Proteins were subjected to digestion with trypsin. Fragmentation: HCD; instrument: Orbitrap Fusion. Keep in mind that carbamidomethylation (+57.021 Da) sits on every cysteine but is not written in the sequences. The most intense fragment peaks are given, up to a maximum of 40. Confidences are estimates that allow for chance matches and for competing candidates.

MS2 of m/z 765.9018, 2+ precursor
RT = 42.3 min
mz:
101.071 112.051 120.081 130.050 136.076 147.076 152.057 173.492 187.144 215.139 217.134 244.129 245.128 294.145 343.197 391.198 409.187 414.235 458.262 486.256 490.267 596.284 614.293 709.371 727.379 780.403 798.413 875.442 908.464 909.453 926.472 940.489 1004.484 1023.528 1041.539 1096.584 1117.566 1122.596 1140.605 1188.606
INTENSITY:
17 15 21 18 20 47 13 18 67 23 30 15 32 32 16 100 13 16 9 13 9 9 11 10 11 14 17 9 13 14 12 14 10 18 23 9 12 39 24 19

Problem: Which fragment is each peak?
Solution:
391.198 y3
187.144 a2
147.076 y1
1122.596 b10-18
245.128 int PF
294.145 y2
217.134 int PF-28
1140.605 b10
215.139 b2
1041.539 b9
120.081 immonium F
1188.606 y10
130.050 y1-17
1023.528 b9-18
101.071 immonium Q
343.197 b3
414.235 b4
940.489 b8
1117.566 y9
1004.484 y8
490.267 y4
875.442 y7

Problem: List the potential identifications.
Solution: {"TLQALEFHTVPFQ": "99%"}

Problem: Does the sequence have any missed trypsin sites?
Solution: It has none.

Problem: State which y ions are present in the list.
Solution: y1, y2, y3, y4, y7, y8, y9 and y10.

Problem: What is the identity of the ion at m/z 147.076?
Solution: The ion at m/z 147.076 is y1, corresponding to the last residue (Q), charge 1+.